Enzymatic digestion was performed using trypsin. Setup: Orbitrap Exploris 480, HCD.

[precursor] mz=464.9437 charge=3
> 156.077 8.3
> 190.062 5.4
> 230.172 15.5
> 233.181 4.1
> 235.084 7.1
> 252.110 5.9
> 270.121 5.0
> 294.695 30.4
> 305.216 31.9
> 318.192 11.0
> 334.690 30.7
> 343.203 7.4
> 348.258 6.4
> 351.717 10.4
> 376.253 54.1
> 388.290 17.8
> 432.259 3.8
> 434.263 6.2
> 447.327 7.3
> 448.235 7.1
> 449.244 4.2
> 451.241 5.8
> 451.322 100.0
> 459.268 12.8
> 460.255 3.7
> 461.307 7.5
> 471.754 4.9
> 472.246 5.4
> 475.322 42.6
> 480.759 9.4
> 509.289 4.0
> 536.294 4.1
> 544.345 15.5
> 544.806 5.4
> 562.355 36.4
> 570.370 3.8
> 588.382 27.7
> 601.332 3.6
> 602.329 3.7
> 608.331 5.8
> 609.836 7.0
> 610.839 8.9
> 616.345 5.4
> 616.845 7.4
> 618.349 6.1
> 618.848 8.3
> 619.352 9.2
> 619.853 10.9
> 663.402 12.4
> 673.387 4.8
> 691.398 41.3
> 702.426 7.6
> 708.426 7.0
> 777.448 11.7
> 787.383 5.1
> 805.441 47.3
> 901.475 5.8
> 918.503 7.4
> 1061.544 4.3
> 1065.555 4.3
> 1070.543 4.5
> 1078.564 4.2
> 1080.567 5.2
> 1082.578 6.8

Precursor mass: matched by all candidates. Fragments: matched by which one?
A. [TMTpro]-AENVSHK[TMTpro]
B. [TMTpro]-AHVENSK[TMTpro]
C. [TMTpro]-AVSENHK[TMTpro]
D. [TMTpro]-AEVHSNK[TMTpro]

Answer: C

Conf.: firm, 99%
Peaks accounted for:
mz,ion
252.110,internal NH
294.695,y2^2
305.216,whole tag
343.203,y3-17^2
348.258,a1
351.717,y3^2
376.253,b1
447.327,a2
451.241,y5-17^2
451.322,y1
459.268,prec-17^3
471.754,b6^2
475.322,b2
509.289,y6^2
544.345,b3-18
562.355,b3
570.370,y2-18
588.382,y2
663.402,a4
673.387,b4-18
691.398,b4
702.426,y3
777.448,a5
805.441,b5
901.475,y5-17
918.503,y5